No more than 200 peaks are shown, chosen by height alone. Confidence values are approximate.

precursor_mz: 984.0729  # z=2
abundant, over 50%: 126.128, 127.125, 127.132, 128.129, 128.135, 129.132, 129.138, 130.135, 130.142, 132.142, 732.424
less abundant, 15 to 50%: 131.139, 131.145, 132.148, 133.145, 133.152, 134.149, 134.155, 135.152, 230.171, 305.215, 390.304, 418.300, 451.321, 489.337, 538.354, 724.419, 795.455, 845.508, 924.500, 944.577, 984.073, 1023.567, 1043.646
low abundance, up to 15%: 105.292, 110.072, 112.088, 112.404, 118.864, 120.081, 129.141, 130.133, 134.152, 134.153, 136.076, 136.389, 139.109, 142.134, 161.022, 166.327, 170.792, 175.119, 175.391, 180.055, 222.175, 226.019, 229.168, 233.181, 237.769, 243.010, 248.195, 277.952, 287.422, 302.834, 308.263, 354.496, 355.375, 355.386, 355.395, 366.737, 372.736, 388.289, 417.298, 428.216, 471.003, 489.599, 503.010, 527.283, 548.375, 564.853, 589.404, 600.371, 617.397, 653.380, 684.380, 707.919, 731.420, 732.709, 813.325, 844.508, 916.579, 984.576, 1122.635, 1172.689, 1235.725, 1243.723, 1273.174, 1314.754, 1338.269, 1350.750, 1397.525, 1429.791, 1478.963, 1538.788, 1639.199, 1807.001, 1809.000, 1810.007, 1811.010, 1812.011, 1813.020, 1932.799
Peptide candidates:
1) [TMTpro]-LAQDLVVEAADSK[TMTpro] (99%)
Modified residues: a TMTpro tag on the N-terminus and a TMTpro tag on K13; Calculated monoisotopic mass: 1966.1232 Da; Explained intensity: 88%; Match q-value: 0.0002; Protein: Dystonin (Dst, Q91ZU6); Stretches of unproven order: none
Assigned peaks: 451.321 y(1), 538.354 y(2), 653.380 y(3), 724.419 y(4), 795.455 y(5), 924.500 y(6), 1023.567 y(7), 1122.635 y(8), 1235.725 y(9), 1350.750 y(10), 418.300 b(1), 489.337 b(2), 617.397 b(3), 732.424 b(4), 845.508 b(5), 944.577 b(6), 1043.646 b(7), 1172.689 b(8), 1243.723 b(9), 1314.754 b(10), 1429.791 b(11), 600.371 b(3)-NH3, 390.304 a(1), 589.404 a(3), 916.579 a(6), 984.073 prec++, 428.216 internal AQDL, 305.215 cleaved tag, 126.128 tag reporter, 127.125 tag reporter, 127.132 tag reporter, 128.129 tag reporter, 128.135 tag reporter, 129.132 tag reporter, 129.138 tag reporter, 129.141 tag reporter, 130.133 tag reporter, 130.135 tag reporter, 130.142 tag reporter, 131.139 tag reporter, 131.145 tag reporter, 132.142 tag reporter, 132.148 tag reporter, 133.145 tag reporter, 133.152 tag reporter, 134.149 tag reporter, 134.152 tag reporter, 134.153 tag reporter, 134.155 tag reporter, 135.152 tag reporter, 984.576 prec++ isotope

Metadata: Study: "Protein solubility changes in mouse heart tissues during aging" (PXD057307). The specimen is from Mus musculus. The study examines how protein solubility changes in mouse heart tissue with aging, profiling soluble and insoluble protein fractions. Samples from different ages were labeled with 18-plex TMT, pooled and fractionated, so each run holds all conditions. Recorded for this sample: material: heart tissue; fraction: 31. The digestion used trypsin. Run on Q Exactive HF, fragmented with HCD.